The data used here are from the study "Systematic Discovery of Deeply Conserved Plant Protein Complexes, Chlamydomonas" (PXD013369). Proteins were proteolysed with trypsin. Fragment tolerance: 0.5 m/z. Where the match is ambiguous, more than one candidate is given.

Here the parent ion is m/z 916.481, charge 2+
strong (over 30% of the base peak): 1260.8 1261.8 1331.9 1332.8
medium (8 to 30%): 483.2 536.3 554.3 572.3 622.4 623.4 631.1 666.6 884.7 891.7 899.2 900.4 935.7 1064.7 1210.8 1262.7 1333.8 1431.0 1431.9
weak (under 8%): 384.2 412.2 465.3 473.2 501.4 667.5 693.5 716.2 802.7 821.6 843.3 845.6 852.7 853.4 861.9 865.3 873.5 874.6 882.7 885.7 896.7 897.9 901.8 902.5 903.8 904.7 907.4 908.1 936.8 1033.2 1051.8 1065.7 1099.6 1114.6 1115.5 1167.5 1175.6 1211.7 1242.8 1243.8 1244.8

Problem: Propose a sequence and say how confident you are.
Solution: AASTAVAPVENGAAPAVAHK
Posterior probability: 99%

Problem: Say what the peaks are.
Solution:
ion	m/z
y6	622.4
y7	693.5
y9	821.6
y10	935.7
y11	1064.7
y13	1260.8
y13²⁺	631.1
y14	1331.9
y14²⁺	666.6
y15	1431.0
y15²⁺	716.2
y18²⁺	845.6
b6	501.4
b7	572.3
b14	1210.8
y13-H2O	1242.8
y13-NH3	1243.8
b5-H2O	384.2
y6+i	623.4
y10+i	936.8
y11+i	1065.7
b14+i	1211.7
y13-NH3+i	1244.8
y13+i	1261.8
y14+i	1332.8
y15+i	1431.9

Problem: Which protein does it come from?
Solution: Low-CO2 inducible protein LCIB (LciB, Q75NZ2), residues 53 to 72 (other genes whose proteins hold it: 1).

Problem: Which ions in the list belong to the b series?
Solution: b6, b7 and b14.